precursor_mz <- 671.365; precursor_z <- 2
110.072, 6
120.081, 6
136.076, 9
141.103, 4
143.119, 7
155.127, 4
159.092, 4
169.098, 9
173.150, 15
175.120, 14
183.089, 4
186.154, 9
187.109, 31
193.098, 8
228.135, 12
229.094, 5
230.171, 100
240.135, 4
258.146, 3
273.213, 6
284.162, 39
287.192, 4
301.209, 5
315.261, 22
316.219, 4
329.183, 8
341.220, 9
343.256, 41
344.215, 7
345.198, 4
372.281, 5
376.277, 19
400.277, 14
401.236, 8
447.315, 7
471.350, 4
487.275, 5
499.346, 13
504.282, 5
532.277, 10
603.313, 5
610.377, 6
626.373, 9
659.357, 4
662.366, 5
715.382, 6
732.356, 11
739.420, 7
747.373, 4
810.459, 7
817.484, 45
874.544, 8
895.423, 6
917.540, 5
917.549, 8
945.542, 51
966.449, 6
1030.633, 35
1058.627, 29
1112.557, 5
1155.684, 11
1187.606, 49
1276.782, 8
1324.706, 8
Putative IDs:
1. [TMT6plex]-NGMAEYAK[TMT6plex]: 90%
Mods: a TMT 6/10/11-plex tag on the N-terminus and a TMT 6/10/11-plex tag on K8
Theoretical neutral mass: 1340.7164 Da
Share of listed intensity explained: 26%
Bond coverage: 7 of 7
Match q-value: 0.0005
Source protein: Protein HflC (hflC1, Q0K970)
Residues: 150-157
Protein's organism: Cupriavidus necator
Measured neutral mass: 1340.715 Da
Stretches of unproven order: none
Fragment ions: 136.076 is immonium Y | 230.171 is whole tag | 316.219 is a1 | 344.215 is b1 | 376.277 is y1 | 401.236 is b2 | 447.315 is y2 | 504.282 is a3 | 532.277 is b3 | 603.313 is b4 | 610.377 is y3 | 662.366 is prec-H2O 2+ | 732.356 is b5 | 739.420 is y4 | 810.459 is y5 | 895.423 is b6 | 966.449 is b7

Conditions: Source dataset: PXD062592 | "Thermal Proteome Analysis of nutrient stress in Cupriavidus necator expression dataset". The biological material was derived from Cupriavidus necator H16. Sample details: strain: H16; material: cells. The proteins had been digested by trypsin. MS/MS acquired on Q Exactive. Charge deconvolution was applied to those fragments whose charge was readable.